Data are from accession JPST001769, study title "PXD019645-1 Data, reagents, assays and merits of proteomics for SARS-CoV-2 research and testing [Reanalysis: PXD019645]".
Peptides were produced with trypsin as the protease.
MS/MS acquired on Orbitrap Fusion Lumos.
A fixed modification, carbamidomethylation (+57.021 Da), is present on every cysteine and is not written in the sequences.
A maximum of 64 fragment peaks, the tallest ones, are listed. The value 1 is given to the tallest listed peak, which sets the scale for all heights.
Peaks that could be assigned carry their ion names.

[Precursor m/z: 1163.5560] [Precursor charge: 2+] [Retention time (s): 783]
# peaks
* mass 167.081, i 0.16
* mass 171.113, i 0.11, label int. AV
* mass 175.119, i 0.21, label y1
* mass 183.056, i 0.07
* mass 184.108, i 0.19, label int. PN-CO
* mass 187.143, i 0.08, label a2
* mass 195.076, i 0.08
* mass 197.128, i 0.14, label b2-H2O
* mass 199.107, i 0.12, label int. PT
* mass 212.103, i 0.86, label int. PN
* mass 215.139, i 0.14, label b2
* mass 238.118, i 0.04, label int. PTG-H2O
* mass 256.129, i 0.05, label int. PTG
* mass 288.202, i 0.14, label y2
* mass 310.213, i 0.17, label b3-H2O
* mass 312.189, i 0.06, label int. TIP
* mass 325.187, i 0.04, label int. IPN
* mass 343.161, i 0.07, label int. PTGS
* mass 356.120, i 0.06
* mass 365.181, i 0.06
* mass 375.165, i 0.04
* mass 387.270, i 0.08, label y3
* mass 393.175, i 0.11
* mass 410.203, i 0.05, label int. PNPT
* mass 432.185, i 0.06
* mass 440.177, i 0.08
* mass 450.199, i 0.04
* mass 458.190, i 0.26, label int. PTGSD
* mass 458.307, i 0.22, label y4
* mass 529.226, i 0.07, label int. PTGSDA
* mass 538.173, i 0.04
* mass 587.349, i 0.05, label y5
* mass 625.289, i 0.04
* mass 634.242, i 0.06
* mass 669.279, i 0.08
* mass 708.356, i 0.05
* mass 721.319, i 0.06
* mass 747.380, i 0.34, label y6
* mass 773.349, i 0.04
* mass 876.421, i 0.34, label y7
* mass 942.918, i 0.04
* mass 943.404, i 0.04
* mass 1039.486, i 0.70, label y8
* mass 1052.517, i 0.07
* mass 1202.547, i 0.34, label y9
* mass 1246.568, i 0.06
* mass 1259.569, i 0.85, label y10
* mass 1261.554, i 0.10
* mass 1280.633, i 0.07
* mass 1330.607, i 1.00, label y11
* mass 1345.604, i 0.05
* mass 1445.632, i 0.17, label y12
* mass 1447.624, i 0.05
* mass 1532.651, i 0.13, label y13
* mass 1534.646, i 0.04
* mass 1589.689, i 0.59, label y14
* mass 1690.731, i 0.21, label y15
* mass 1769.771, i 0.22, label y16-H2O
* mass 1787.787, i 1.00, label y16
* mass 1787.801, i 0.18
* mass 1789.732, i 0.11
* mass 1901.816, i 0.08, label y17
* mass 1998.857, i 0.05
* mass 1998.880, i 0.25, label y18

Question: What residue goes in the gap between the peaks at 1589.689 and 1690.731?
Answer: The two peaks differ by 101.042; this matches threonine (T), residue mass 101.048.

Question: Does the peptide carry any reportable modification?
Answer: The answer is no.

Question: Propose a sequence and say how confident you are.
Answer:
#1 LTIPNPTGSDAGYYECEAVLR (confidence 99%)

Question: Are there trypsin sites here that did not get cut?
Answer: No missed sites.

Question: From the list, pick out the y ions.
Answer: y1, y2, y3, y4, y5, y6, y7, y8, y9, y10, y11, y12, y13, y14, y15, y16, y17 and y18.